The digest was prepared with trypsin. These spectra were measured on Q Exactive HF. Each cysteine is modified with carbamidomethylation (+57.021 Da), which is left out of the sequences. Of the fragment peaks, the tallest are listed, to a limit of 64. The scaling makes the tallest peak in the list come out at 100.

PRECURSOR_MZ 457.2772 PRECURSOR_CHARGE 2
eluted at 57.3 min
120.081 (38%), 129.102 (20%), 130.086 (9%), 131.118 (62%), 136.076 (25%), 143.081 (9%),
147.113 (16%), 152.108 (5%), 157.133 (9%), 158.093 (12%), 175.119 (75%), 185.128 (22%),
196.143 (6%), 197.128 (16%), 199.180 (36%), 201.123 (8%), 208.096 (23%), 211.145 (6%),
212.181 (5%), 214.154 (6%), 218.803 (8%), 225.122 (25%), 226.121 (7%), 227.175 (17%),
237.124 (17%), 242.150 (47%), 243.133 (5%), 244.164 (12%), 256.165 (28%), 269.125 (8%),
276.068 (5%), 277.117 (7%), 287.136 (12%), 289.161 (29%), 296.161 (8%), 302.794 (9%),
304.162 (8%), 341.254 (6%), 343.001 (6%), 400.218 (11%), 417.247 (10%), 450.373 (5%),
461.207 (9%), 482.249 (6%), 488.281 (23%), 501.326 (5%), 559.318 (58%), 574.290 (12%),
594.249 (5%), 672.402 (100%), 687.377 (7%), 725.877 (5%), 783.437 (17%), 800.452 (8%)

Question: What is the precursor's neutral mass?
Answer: Taking the proton mass 1.00728 off the m/z and then multiplying by 2 gives 912.540 Da.

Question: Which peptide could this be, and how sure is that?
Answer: LQLAALER (very strong, 99%)

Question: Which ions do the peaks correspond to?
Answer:
y1	175.119
y2	304.162
y3	417.247
y4	488.281
y5	559.318
y6	672.402
b2	242.150
y1-NH3	158.093
y2-NH3	287.136
y3-NH3	400.218
y7-NH3	783.437
b2-NH3	225.122
a2	214.154
int(AA)	143.081
int(LA-CO)	157.133
int(LA)	185.128
int(LE)	243.133
int(LAA)	256.165

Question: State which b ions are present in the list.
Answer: b2.

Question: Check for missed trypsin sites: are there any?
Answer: No missed sites.

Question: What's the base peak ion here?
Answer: Peak m/z 672.402 -> y6: the last 6 residues (LAALER), charge 1+.